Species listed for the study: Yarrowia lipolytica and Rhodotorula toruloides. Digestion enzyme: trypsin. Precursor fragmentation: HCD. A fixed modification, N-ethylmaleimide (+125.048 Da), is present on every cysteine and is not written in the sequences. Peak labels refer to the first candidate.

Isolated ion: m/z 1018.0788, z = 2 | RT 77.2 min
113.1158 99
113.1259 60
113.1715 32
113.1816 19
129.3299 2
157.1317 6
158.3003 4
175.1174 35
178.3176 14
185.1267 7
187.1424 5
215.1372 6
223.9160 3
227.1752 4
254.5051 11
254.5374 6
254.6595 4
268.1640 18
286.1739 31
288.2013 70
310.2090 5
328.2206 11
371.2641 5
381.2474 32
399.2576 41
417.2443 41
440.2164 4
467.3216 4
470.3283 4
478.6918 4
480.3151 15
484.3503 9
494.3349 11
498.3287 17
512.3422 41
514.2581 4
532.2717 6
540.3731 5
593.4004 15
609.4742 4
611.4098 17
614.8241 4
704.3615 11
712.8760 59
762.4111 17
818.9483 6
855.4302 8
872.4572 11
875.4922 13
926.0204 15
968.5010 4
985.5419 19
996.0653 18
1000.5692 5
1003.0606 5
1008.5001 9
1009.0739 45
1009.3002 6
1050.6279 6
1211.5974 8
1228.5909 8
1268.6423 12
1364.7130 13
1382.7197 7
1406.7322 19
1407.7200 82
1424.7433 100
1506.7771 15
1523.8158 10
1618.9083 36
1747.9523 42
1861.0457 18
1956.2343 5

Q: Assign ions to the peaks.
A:
y13 1424.74
y13-NH3 1407.72
y2 288.20
y13(2+) 712.88
precursor-H2O(2+) 1009.07
b17 1747.95
y3 417.24
b4 399.26
b5 512.34
b16 1618.91
y1 175.12
b4-H2O 381.25
b3 286.17
y8 985.54
y13-H2O 1406.73
b3-H2O 268.16
b18 1861.05
y14(2+) 762.41
b6 611.41
y17(2+) 926.02
b6-H2O 593.40
y14-NH3 1506.78
y16(2+) 875.49
b5-H2O 494.33
int LTL 328.22
y7 872.46
y13-NH3(2+) 704.36
y14 1523.82
a5 484.35
y11-NH3 1211.60
y7-NH3 855.43
b2 185.13
b11 1050.63
a2 157.13
int LT 215.14
y15(2+) 818.95
y4 532.27
a4 371.26
int LVP 310.21
int LT-CO 187.14
y11(2+) 614.82
y4-H2O 514.26
y8-NH3 968.50
int LL 227.18

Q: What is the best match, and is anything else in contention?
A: ALTLLVPVGGELPSRDEIR (99%)

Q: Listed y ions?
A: y1, y2, y3, y4, y7, y8, y11, y13, y14, y15, y16 and y17.